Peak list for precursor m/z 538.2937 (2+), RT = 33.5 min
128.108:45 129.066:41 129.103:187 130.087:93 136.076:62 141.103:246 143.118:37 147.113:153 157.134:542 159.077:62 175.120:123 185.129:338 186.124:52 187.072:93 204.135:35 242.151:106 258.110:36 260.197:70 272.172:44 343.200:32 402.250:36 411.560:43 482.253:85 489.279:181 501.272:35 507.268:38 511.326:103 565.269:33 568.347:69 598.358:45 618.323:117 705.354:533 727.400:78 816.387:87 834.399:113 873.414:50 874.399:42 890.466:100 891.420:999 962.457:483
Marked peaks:
y1 +K 147.113
y2 +I 260.197
y5 +PPG 511.326
y6 +S 598.358
y7 +E 727.400
y8 +Y 890.466
b4 565.269
b7 +PPG 816.387
y1-H2O 129.103
y1-NH3 130.087
immonium Y 136.076
Rank 1: K(cam)YESPPGIK (very likely) / (cam)-KYESPPGIK (long shot)
Chemical formula: C49H78N12O15
Calculated monoisotopic mass: 1074.5710 Da
Precursor mass error: +1.8 ppm
Bonds covered: 6 of 8
Protein: Apolipophorin protein (I, G1UIS8)
Protein positions: 99-107
Species: Bombyx mori
Observed mass: 1074.573 Da
Order taken from the database: P5-G7

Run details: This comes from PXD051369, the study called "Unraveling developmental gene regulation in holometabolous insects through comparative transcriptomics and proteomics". The origin of the sample is Bombyx mori. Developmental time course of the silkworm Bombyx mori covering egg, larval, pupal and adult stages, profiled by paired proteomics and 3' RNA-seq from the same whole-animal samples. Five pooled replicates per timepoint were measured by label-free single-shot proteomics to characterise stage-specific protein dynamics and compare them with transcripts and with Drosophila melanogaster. Recorded for this sample: material: whole animal; time: pupa, day 3 post-pupation; stage: pupa. The proteins were cleaved with trypsin. These are HCD spectra acquired on Orbitrap Exploris 480.